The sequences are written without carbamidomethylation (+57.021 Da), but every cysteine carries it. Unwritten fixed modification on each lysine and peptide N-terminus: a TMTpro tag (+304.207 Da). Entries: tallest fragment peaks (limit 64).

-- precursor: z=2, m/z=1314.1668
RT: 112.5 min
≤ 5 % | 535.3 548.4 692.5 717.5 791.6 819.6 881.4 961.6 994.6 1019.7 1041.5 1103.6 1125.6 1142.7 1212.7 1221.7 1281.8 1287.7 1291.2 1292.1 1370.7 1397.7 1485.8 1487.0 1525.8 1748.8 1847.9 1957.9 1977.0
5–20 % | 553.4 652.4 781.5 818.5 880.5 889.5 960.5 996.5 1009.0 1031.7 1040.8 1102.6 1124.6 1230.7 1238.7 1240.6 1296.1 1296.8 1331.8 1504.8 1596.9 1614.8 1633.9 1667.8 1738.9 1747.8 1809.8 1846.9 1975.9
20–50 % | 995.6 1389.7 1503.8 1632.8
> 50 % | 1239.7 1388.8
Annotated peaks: y7 (717.5) | y8 (818.5) | y9 (889.5) | y10 (960.5) | y11 (1031.7) | y12 (1102.6) | y13 (1230.7) | y14 (1331.8) | y15 (1388.8) | y16 (1503.8) | y17 (1632.8) | y18 (1747.8) | y19 (1846.9) | y20 (1975.9) | b2 (553.4) | b3 (652.4) | b4 (781.5) | b5 (880.5) | b6 (995.6) | b7 (1124.6) | b8 (1239.7) | b9 (1296.8) | b10 (1397.7) | b11 (1525.8) | b12 (1596.9) | b13 (1667.8) | b14 (1738.9) | b15 (1809.8) | y13-18 (1212.7) | y15-18 (1370.7) | y16-18 (1485.8) | y17-18 (1614.8) | y20-18 (1957.9) | b2-18 (535.3) | b8-18 (1221.7) | y8+i (819.6) | b5+i (881.4) | y10+i (961.6) | b6+i (996.5) | y12+i (1103.6) | b7+i (1125.6) | b8+i (1240.6) | y15+i (1389.7) | y16-18+i (1487.0) | y16+i (1504.8) | y17+i (1633.9) | y18+i (1748.8) | y19+i (1847.9) | y20+i (1977.0)
Candidate: TFVEVDEN(deam)GTQAAAATGAVVSER
Est. probability: 0.98
Theoretical neutral mass: 2626.3047 Da | Precursor mass error: +5.5 ppm | Matched intensity: 89% | Bonds covered: 15 of 22 | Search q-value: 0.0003 | Measured neutral mass: 2626.319 Da

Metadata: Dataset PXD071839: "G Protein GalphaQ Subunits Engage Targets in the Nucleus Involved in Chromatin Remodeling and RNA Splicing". Sample species: Homo sapiens. Experimental condition: strain: HEK293A; material: cells; extract: streptavidin pulldown of biotinylated proteins; multiplexed conditions: Galphaq(Q209L)-TurboID, Galphaq(wild type)-TurboID, TurboID-CaaX control. Protein digestion was performed with trypsin. Mass spectrometer: Orbitrap Fusion. Fragmentation method: CID. MS2 resolution: low (0.5 m/z tolerance).